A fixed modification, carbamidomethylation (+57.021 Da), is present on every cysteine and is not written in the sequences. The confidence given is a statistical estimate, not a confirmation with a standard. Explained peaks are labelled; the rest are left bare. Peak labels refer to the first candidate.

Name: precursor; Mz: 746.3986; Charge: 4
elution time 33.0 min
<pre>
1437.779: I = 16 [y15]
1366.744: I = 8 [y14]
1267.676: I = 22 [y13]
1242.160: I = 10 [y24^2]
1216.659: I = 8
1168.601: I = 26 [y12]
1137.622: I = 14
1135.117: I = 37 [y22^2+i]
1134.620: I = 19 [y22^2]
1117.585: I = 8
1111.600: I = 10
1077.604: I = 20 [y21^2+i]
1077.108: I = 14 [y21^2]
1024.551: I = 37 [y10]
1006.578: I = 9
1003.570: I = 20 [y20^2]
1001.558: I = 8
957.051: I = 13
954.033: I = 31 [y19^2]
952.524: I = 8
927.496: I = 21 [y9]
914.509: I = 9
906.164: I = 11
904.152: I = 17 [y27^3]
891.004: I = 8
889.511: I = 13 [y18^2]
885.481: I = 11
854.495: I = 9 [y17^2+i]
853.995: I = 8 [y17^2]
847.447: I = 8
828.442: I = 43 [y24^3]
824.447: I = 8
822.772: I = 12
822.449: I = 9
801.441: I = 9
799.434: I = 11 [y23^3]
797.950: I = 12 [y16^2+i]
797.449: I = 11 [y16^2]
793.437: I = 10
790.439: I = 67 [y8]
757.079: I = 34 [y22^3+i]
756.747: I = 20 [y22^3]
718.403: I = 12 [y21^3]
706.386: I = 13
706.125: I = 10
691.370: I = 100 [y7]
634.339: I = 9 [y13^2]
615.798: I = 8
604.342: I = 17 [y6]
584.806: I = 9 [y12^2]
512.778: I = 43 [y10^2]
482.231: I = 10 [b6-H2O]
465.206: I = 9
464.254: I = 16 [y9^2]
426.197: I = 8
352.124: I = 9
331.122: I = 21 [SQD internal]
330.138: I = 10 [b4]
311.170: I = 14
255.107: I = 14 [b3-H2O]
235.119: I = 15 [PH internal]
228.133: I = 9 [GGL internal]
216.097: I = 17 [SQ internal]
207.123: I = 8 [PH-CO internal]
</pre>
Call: GSQGGLSQDFVEALK(me2)AVVGSPHVSTASAVR, probability 0.90
Modifications: dimethylation on K15
Calculated monoisotopic mass: 2981.5570 Da
Share of listed intensity explained: 77%
Backbone bonds with an ion: 20 of 29
Taxon: Mus musculus
Stretches of unproven order: G1-Q3, G5-L6, G19-S20, T25-R30

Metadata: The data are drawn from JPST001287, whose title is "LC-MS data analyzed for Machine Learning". The analysed material came from Mus musculus. Liver homogenized in phase-transfer surfactant, reduced (TCEP), alkylated (iodoacetamide), digested with trypsin and Lys-C, StageTip C18 desalted; optional light/heavy dimethyl labelling; nanoLC (EASY-nLC 1000, C18) with Q Exactive MS/MS. Protein digestion was performed with trypsin. These spectra were measured on Q Exactive.